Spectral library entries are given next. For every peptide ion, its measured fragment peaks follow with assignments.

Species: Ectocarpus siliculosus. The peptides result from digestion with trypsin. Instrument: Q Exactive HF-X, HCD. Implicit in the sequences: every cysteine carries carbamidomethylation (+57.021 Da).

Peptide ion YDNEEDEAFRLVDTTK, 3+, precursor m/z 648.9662
136.076 100 immonium Y
147.113 16 y(1)
159.091 13
175.119 7
181.097 6
182.081 6
183.149 16
202.107 17
207.113 11
211.144 7
215.060 5
233.092 11
248.161 7 y(2)
251.103 15 a(2)
272.171 18
279.098 10 b(2)
283.131 5
284.185 6
292.129 5
349.208 14 y(3)
369.189 9
391.235 6
409.233 8
426.273 4
464.236 5 y(4)
467.229 7
516.255 7
541.282 5
546.289 6
548.843 7
558.748 6
559.242 6
580.320 22
585.280 11
590.321 6 y(10)++
613.313 8
630.302 5
651.395 13
659.379 7
670.828 9
679.390 25
698.360 4
705.856 5
706.345 17
712.356 9 y(12)++
767.872 5 y(13)-H2O++
774.402 5
776.880 7 y(13)++
798.464 7
810.919 6
811.415 17
825.386 8 y(14)-NH3++
826.461 15
827.437 9
828.411 6
833.900 17 y(14)++
861.405 5
862.419 6
882.900 7 y(15)-NH3++
891.410 17 y(15)++
906.413 7
932.430 5
933.454 7
968.479 5
Assignment confidence: secure

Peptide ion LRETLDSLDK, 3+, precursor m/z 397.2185
84.045 12 immonium E-H2O
84.082 18 immonium K-NH3
86.097 100 immonium L/I
88.040 6 immonium D
101.071 6
102.055 10 immonium E
115.087 7
116.071 7
120.081 22
129.103 41 y(1)-H2O
130.087 12 y(1)-NH3
136.076 10
140.144 10
141.103 8
147.113 24 y(1)
159.092 9
159.113 5
169.098 30
171.113 8
173.129 17
175.119 19
183.113 8
186.124 5
201.124 8
203.066 6
216.118 14
216.142 5
218.150 12
224.140 5
229.120 7
229.155 7
236.647 9
250.153 6
253.168 7 b(2)-NH3
262.140 26 y(2)
270.194 5 b(2)
271.177 7
282.181 26
284.189 10
288.204 12
293.190 15
375.224 8 y(3)
388.235 7
402.273 6
410.743 7
428.748 7
429.287 5
430.285 7
442.739 10
456.257 7
459.271 7
462.257 18 y(4)
472.287 9 a(4)
474.285 14
482.275 9 b(4)-H2O
500.284 47 b(4)
559.272 7 y(5)-H2O
577.283 32 y(5)
578.279 5
585.311 8
588.318 7
602.343 5
613.364 7 b(5)
728.398 5 b(6)
Assignment confidence: secure

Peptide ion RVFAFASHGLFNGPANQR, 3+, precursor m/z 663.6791
147.113 10
157.109 9 y(1)-H2O
175.119 31 y(1)
183.149 9
210.025 36
212.021 22
272.172 31
369.188 20
374.250 13
444.749 14
449.110 15
449.738 8 b(8)-H2O++
458.743 22 b(8)++
473.253 8
487.254 100 b(9)++
516.251 10
517.264 8
529.800 25
543.795 32 b(10)++
581.302 14
585.309 22 y(5)
603.332 12 b(5)-H2O
605.807 9 y(11)++
606.312 10 y(11)++ isotope
642.334 35 y(6)
643.348 22
644.307 13
648.986 10
652.321 11
654.323 10
657.657 11
657.992 40
670.340 9
674.348 12 b(12)++
692.393 14 b(6)
703.369 11
739.350 10 y(7)-NH3
751.433 11
756.375 50 y(7)
761.409 15 b(7)-H2O
762.402 9 b(7)-NH3
779.422 47 b(7)
789.384 8
802.378 8
810.890 12
811.395 14
827.404 13
828.407 16
833.408 14
869.413 17
886.421 9 y(8)-NH3
891.432 16
903.443 55 y(8)
914.411 8
916.467 9 b(8)
916.932 13
917.438 20
918.421 18
932.468 10
948.439 9
974.487 12
1016.521 19 y(9)
1073.548 42 y(10)
1087.564 14
Assignment confidence: secure

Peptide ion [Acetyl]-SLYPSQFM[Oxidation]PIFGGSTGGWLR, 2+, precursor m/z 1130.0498
175.119 9 y(1)
185.092 5 internal PS
225.123 25 b(2)-H2O
243.134 13 b(2)
288.203 6 y(2)
295.141 16 internal PSQ-H2O
313.151 24 internal PSQ
369.140 5
378.202 4 a(3)
387.151 16
406.199 10 b(3)
429.161 12
432.224 6
460.220 18 internal PSQF
461.217 5
515.259 4
518.191 15
531.304 3 y(4)
542.244 6
543.254 14
544.251 5
588.326 6 y(5)
589.235 4
590.224 4
607.254 24 internal PSQFM[Oxidation]
608.250 9
613.283 5
617.260 9
618.326 7
674.278 6
682.322 14
689.373 5 y(6)
776.399 4 y(7)
817.389 5
833.426 9 y(8)
865.410 6 b(7)
890.447 37 y(9)
895.455 8 y(17)-CH4SO++
918.938 4 y(17)-NH3++
927.454 20 y(17)++
964.454 3
1008.993 4 y(18)++
1037.516 33 y(10)
1098.048 4 precursor-CH4SO++
1150.609 4 y(11)
1230.644 4
1247.653 100 y(12)
1294.647 8
1330.690 11 y(13)-CH4SO
1358.642 13
1362.706 3
1394.688 16 y(13)
1396.674 4
1429.678 3
1477.759 14 y(14)-CH4SO
1516.723 3
1541.761 11 y(14)
1575.835 5
1644.790 5
1717.902 3
1789.911 19 y(17)-CH4SO
1853.914 15 y(17)
1854.897 19
1855.873 10
Assignment confidence: secure

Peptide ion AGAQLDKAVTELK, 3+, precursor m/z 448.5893
101.071 11 a(2)
102.055 3 immonium E
120.081 3
123.117 15
129.066 12 b(2)
129.102 13 y(1)-H2O
130.087 5 y(1)-NH3
147.113 11 y(1)
155.081 2
157.134 4
175.119 3
183.077 2
183.113 3
200.103 8 b(3)
201.123 3
202.108 25
206.102 2
206.146 2
215.045 4
226.119 2
231.097 2
242.149 3
244.130 2
246.133 6
257.124 4 internal GAQ
260.197 10 y(2)
265.160 4
303.213 2
324.218 2
326.213 3
327.720 4
344.016 2
347.737 3
360.028 2
361.026 4
362.026 8
363.025 2
406.749 100
413.266 2
419.757 5
429.987 2
452.260 2 y(8)++
466.281 3
485.290 3
490.287 7 y(4)
508.800 4 y(9)++
529.312 17
563.830 3 y(10)-H2O++
564.322 7 y(10)-NH3++
567.323 2
572.832 3 y(10)++
589.357 4 y(5)
595.321 5
608.350 3 y(11)++
628.352 2 y(12)-NH3++
636.861 11 y(12)++
660.392 5 y(6)
692.370 8
716.342 2
729.413 2
772.458 6
788.486 3 y(7)
903.511 4 y(8)
1016.599 3 y(9)
Assignment confidence: secure

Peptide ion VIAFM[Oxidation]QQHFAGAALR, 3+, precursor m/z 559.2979
120.081 79 immonium F
123.117 29
129.102 38
136.076 30
147.059 12
147.113 14
175.119 37 y(1)
185.165 90 a(2)
187.144 56
191.118 10
201.124 17
202.107 22
213.160 33 b(2)
215.139 13
216.123 64
219.113 10
219.150 35
233.127 8
247.145 9
260.198 11
282.179 8
300.190 8
322.189 10
346.149 38
360.165 40
369.188 24
487.303 11 y(5)
516.255 21
529.295 16
529.786 7
585.278 16
587.296 9
591.312 12 y(11)-CH4SO++
593.813 14
602.252 9
609.282 7
622.814 7
623.315 23 y(11)++
637.286 8
643.349 15
649.788 9
650.292 17
650.789 22
658.302 7
659.362 7
664.849 10 y(12)-CH4SO++
686.322 13 b(13)-NH3++
686.854 13
690.296 7
696.842 14 y(12)++
700.369 32 y(13)-CH4SO++
705.408 24 y(7)
706.377 10
715.374 100
732.362 46 y(13)++
734.898 9
775.386 7
788.418 11
788.907 35 y(14)++
789.410 39 y(14)++ isotope
803.383 8
842.472 24 y(8)
903.442 45
970.524 12 y(9)
Assignment confidence: probable